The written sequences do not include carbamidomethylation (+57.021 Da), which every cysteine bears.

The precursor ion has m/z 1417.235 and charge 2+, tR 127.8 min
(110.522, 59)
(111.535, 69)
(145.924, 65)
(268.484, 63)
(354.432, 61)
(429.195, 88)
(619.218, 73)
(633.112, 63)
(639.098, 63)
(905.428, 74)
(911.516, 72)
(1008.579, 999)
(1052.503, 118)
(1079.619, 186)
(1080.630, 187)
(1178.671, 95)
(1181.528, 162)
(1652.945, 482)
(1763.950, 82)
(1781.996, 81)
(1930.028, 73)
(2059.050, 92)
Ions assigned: 429.195 is b4 | 905.428 is b8 | 911.516 is y9 | 1008.579 is y10 | 1052.503 is b9 | 1079.619 is y11 | 1080.630 is y11 13C | 1178.671 is y12 | 1181.528 is b10 | 1652.945 is y16 | 1763.950 is y17-H2O | 1781.996 is y17
Proposed peptide: LADEIYAEFEPYTLVAPPLGAEAVRV (highly likely, 90%)
Formula: C132H201N29O40
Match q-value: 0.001
Order taken from the database: L1-E4, I5-E8, P11-L14, P18-V26

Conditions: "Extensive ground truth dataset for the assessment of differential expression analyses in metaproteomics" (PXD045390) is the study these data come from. Digestion enzyme: trypsin. MS instrument: Orbitrap Exploris 480 | fragmentation: HCD.